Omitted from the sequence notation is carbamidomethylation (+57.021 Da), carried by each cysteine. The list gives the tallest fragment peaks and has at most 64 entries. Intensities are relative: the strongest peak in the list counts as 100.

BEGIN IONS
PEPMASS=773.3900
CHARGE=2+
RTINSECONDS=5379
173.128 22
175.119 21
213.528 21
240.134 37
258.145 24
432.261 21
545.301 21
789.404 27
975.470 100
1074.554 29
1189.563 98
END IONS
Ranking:
#1 GVTVDVDALEDVASR: 99%
Modified residues: none
Precursor mass error: -1.8 ppm
Intensity explained: 85%
Cleavages seen: 7 of 14
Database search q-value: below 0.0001
Matched peaks:
| m/z | ion |
|---|---|
| 975.470 | y9 |
| 1189.563 | y11 |
| 240.134 | b3-H2O |
| 1074.554 | y10 |
| 789.404 | y7 |
| 258.145 | b3 |
| 175.119 | y1 |
| 432.261 | y4 |

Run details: Material from Microbacterium sp. was analysed. The sample: strain: Viu2A. Digestion was done with trypsin. Tandem mass spectra were obtained on Q Exactive HF.